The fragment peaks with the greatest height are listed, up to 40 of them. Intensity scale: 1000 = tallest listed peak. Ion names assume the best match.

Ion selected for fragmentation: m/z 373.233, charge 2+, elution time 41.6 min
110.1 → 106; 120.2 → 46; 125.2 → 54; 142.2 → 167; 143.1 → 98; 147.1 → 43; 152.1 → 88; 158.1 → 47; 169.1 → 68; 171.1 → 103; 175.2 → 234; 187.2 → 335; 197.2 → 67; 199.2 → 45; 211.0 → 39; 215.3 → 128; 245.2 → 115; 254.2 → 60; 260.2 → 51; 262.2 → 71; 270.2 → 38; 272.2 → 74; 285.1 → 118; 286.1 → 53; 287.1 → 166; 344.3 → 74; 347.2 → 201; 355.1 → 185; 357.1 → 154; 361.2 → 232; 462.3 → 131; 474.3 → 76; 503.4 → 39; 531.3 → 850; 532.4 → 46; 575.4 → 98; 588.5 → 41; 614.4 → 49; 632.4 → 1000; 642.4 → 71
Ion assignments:
- 158.1: y1-NH3
- 175.2: y1
- 187.2: a2
- 197.2: b2-H2O
- 215.3: b2
- 245.2: y2-NH3
- 254.2: b3-H2O
- 262.2: y2
- 272.2: b3
- 344.3: y3-NH3
- 361.2: y3
- 474.3: y4
- 531.3: y5
- 532.4: y5 isotope
- 614.4: y6-H2O
- 632.4: y6
Best hit: LTGIVSR (very strong, 99%)
PTMs: none; Calculated monoisotopic mass: 744.4494 Da; Intensity explained: 61%; Precursor neutral mass: 744.451 Da

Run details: In terms of species, the sample is from Salmonella phage SPN3US. Recorded for this sample: material: cells; medium: M9CA medium with glucose. The enzyme used for digestion was trypsin. Spectra from Orbitrap Fusion Lumos. Expect fragment mass errors of up to 0.5 m/z.